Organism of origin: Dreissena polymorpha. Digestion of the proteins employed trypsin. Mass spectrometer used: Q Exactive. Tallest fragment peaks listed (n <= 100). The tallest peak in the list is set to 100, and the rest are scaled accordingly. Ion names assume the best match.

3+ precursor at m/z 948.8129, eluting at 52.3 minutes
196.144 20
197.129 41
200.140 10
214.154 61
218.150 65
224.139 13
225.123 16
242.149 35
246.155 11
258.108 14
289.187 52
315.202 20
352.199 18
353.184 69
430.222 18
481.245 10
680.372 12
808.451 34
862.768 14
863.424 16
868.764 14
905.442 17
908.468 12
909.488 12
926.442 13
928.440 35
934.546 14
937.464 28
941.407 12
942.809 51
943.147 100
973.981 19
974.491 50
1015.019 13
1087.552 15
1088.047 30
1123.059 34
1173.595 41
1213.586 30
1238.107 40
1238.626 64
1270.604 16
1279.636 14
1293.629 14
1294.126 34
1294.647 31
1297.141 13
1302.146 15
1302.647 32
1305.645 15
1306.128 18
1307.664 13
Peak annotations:
200.140 → y2-H2O
214.154 → a2
218.150 → y2
224.139 → b2-H2O
225.123 → b2-NH3
242.149 → b2
258.108 → int. QE
289.187 → y3
352.199 → b3-H2O
353.184 → b3-NH3
481.245 → b4-H2O
905.442 → y15++
942.809 → precursor-H2O+++
943.147 → precursor-NH3+++
973.981 → y16++
1087.552 → y18++
1088.047 → y18++ 13C
1123.059 → y19++
1173.595 → y20++
1213.586 → b20-NH3++
1238.107 → y21++
1293.629 → b11
1302.146 → y22++
1302.647 → y22++ 13C
1305.645 → b22-NH3++
Ranking:
* QLQETANLHEEEKMRLEAEYLAAK (90%)
Modified residues: none
Calculated monoisotopic mass: 2843.4124 Da
Mass error: +1.6 ppm
Backbone bonds with an ion: 10 of 23
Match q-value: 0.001
Source protein: FERM domain-containing protein (DPMN_055454, A0A9D4CQT9)
Position in protein: 395-418
Species: Dreissena polymorpha